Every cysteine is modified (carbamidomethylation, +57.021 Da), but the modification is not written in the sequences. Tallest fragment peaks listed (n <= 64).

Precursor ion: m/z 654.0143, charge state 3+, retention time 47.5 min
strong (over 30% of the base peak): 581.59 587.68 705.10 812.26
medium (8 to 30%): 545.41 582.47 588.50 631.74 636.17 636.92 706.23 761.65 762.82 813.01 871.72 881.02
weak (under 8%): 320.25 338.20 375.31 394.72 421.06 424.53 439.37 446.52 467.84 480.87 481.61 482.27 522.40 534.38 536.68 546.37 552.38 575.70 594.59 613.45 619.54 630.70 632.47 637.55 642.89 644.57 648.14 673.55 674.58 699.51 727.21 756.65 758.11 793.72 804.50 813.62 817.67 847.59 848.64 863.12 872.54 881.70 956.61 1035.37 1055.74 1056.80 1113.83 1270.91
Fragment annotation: y3 +SLR (375.31), y4 +A (446.52), y7 +CK[+14.0157]V (847.59), y8^2 +L (480.87), y11^2 +GDE (631.74), y12^2 +F (705.10), y13^2 +L (761.65), y14^2 +T (812.26), y15^3 +H (587.68), b3 +SLH (338.20), b4 +T (439.37), b5 +L (552.38), b6 +F (699.51), b7 +G (756.65), b10 +DEL (1113.83), b11^2 +C (637.55), b13^2 +K[+14.0157]V (758.11), b14^2 +A (793.72), y15-18^3 (581.59), b3-18 (320.25), b5-18 (534.38), y5 or y9^2 (545.41), y15-18^2 or b8 (871.72)
Likeliest peptide: SLHTLFGDELCK[+14.0157]VASLR
Assignment confidence: more likely than not
Also possible: SLHTLFGDE[+14.0157]LCKVASLR (less likely)
Taxon: Bos taurus; Observed mass: 1959.021 Da

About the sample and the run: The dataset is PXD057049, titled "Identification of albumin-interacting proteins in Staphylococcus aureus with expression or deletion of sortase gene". The analysed material came from Staphylococcus aureus. Experimental condition: genotype: srtA deletion; treatment: albumin bait; extract: albumin pull-down. The proteins had been digested by trypsin. Peptides were fragmented with CID and the spectra were recorded on LTQ Orbitrap Elite. Fragment tolerance: 0.5 m/z.